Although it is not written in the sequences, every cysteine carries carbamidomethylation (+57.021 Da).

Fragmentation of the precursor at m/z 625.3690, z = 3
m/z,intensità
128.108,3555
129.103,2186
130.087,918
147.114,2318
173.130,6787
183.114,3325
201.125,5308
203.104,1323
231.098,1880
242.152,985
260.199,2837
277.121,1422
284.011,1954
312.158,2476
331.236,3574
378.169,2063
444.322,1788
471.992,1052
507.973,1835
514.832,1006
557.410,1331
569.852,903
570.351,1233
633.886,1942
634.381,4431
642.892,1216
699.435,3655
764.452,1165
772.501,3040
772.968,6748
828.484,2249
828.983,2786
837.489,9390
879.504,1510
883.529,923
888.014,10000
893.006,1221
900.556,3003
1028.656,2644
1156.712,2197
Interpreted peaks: 173.130 a2; 183.114 b2-H2O; 201.125 b2; 203.104 int(TE-CO); 231.098 int(TE); 242.152 int(LQ); 277.121 int(EF); 312.158 b3-H2O; 378.169 int(TEF); 514.832 y9²⁺; 569.852 y10-H2O²⁺; 570.351 y10-NH3²⁺; 633.886 y11-H2O²⁺; 634.381 y11-NH3²⁺; 642.892 y11²⁺; 699.435 y12²⁺; 764.452 y13-NH3²⁺; 772.968 y13²⁺; 828.484 y14-H2O²⁺; 828.983 y14-NH3²⁺; 837.489 y14²⁺; 879.504 y15-NH3²⁺; 883.529 y8-NH3; 888.014 y15²⁺; 900.556 y8; 1028.656 y9; 1156.712 y10
Proposed peptide: VTEFLQQKLKQSQLLA
Estimated confidence: secure, 99%
Monoisotopic mass: 1873.0673 Da | Error: +9.5 ppm | Backbone bonds with an ion: 8 of 15 | Taxon: Homo sapiens | Measured neutral mass: 1873.085 Da | Order not fixed by the main ion series: L9-A16

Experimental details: Organism: Homo sapiens. The peptide ions were fragmented by HCD.